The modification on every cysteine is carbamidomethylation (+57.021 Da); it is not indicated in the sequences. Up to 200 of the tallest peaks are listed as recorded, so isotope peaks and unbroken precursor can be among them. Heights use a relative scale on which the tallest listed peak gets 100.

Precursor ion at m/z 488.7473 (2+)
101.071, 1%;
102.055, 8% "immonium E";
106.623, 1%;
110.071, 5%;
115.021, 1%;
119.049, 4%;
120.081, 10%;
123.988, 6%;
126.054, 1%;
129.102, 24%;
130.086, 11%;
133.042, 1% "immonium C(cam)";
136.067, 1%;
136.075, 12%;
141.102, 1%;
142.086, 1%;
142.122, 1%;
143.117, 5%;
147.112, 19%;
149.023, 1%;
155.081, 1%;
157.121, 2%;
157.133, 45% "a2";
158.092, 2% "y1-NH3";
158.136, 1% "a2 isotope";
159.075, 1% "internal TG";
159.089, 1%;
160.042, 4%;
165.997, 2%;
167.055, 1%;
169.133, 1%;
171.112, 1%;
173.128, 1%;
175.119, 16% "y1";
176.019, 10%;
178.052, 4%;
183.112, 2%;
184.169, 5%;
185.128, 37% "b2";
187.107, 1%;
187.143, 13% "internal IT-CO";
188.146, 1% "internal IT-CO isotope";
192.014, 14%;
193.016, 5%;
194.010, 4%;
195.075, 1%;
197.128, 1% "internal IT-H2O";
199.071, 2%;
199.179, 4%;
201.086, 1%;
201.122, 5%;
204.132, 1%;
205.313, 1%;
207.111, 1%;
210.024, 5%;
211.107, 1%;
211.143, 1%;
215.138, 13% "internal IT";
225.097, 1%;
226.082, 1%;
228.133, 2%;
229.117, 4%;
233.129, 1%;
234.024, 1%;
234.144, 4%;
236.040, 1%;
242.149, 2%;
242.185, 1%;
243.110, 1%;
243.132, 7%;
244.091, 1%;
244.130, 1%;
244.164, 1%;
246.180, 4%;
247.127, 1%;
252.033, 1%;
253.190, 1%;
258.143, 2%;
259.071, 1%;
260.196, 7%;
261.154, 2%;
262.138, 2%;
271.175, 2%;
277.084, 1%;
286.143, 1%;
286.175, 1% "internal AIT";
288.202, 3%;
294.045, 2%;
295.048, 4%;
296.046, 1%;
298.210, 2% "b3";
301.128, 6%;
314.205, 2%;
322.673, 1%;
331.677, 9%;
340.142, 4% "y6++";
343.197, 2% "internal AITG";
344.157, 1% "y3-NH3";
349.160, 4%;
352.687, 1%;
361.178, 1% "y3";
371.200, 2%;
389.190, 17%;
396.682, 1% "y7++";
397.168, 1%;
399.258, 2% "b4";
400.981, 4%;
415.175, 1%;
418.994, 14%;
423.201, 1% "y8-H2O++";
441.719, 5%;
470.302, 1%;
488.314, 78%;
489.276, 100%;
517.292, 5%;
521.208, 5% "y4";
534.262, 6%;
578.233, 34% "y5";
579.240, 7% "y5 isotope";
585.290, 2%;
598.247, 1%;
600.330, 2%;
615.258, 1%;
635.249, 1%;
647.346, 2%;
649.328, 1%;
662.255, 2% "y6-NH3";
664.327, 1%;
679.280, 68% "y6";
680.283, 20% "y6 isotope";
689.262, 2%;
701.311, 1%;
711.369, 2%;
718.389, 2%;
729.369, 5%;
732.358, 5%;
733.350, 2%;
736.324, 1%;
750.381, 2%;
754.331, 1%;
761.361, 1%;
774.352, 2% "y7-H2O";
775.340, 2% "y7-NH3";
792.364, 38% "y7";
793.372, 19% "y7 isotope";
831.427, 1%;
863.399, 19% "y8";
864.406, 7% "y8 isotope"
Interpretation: LAITGCGER - 99%
Mods: only the fixed ones | Elemental formula: C39H69N13O14S | Calculated monoisotopic mass: 975.4808 Da | Precursor error: -0.7 ppm | Bonds covered: 7 of 8 | Protein match: WD repeat-containing protein 3 homolog (wdr3, Q54S79) | Residues: 30-38 | Species: Dictyostelium discoideum | Neutral mass: 975.480 Da | Residues whose order the peaks leave open: G7-E8

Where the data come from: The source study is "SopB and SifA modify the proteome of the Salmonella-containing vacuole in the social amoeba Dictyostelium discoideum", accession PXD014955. The study covers Dictyostelium discoideum and Salmonella enterica subsp. enterica serovar Typhimurium str. 14028S. Conditions of this sample: fraction: gel slice 1. Proteolysis: trypsin. Measured on Q Exactive (HCD).